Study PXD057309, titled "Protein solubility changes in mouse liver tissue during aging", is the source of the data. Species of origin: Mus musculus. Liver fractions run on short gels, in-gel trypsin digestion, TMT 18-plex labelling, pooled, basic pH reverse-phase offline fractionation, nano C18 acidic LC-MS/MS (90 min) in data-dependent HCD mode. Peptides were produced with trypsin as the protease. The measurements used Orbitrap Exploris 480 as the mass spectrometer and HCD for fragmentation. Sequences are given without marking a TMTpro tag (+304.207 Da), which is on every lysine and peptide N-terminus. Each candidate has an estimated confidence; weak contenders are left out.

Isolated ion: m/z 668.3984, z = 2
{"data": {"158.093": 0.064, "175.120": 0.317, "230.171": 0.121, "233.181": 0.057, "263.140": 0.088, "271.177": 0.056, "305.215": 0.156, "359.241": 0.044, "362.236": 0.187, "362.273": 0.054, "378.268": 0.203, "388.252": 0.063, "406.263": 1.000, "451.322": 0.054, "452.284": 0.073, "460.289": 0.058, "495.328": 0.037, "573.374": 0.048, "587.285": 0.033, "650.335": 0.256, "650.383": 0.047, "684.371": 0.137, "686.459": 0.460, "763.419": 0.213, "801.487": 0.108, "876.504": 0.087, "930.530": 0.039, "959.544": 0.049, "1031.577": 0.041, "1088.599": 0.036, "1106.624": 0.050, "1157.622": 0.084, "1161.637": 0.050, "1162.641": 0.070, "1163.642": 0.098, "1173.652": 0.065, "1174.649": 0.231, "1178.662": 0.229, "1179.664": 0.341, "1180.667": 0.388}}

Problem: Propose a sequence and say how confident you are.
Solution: {"TEDIITAIR": 0.99}

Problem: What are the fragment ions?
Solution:
* 158.093 = y1-NH3
* 175.120 = y1
* 271.177 = y2-NH3
* 305.215 = cleaved tag
* 359.241 = y3
* 378.268 = a1
* 406.263 = b1
* 460.289 = y4
* 573.374 = y5
* 650.335 = b3
* 686.459 = y6
* 763.419 = b4
* 801.487 = y7
* 876.504 = b5
* 930.530 = y8
* 959.544 = b6-H2O

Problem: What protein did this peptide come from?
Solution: 4-hydroxyphenylpyruvate dioxygenase (Hpd, P49429), residues 271 to 279.

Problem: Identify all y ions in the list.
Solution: y1, y3, y4, y5, y6, y7 and y8.

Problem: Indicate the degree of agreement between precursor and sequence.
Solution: Theoretical m/z 668.3938; mass error +6.9 ppm.

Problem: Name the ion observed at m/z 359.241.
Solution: m/z 359.241 corresponds to y3, i.e. the last 3 residues (AIR), charge 1+.